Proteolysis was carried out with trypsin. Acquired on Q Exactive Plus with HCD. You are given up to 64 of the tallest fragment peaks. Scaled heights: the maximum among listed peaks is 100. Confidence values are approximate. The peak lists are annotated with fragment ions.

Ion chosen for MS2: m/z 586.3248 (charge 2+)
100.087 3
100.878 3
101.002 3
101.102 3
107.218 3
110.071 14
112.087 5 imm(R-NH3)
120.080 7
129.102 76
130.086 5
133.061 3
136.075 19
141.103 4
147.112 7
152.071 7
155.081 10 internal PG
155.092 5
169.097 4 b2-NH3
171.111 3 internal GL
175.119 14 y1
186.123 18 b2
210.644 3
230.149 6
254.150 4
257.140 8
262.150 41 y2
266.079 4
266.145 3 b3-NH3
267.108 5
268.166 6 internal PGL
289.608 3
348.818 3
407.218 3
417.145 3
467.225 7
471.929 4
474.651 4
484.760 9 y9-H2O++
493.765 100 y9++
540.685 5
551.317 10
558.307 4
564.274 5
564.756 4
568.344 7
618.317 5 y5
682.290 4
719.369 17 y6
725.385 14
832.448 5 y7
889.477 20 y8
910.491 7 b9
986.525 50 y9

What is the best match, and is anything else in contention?
GKPGLTQLDSR
Confidence: 99%
Alternative assignments: nothing close

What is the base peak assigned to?
At m/z 493.765: y9++, corresponding to the last 9 residues (PGLTQLDSR), charge 2+.

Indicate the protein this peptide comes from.
Pullulanase (AXG93_1130s1110, A0A176VFY2), residues 1216 to 1226; number of other genes with the same peptide: 1.